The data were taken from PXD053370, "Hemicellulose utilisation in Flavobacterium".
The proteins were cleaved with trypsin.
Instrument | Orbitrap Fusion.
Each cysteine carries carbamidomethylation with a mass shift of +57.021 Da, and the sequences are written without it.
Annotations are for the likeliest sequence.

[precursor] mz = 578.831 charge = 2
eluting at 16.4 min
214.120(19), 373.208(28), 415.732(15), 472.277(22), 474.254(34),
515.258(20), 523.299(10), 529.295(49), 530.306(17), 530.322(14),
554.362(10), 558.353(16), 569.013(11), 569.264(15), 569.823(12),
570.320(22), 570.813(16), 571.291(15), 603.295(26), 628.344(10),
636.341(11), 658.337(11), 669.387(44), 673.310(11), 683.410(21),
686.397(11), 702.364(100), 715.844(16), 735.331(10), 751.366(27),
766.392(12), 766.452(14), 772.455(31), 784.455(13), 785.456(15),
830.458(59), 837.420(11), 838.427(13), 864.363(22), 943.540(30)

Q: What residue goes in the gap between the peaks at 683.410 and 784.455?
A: The spacing comes out at 101.045. That corresponds to threonine (T), residue mass 101.048.

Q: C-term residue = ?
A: K, that is, lysine.

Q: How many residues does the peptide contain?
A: Its length is 10 residues.

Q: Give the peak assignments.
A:
y3 +PEK 373.208
y4 +T 474.254
y5 +E 603.295
y6 +V 702.364
y7 +K 830.458
y7^2 415.732
y8 +I 943.540
y8^2 472.277
y9^2 +N 529.295
b2 +VN 214.120
b5 +IKV 554.362
b6 +E 683.410
b7 +T 784.455
b7-H2O 766.452
precursor-H2O^2 569.823
precursor-NH3^2 570.320

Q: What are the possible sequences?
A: VNIKVETPEK [near certain, 99%]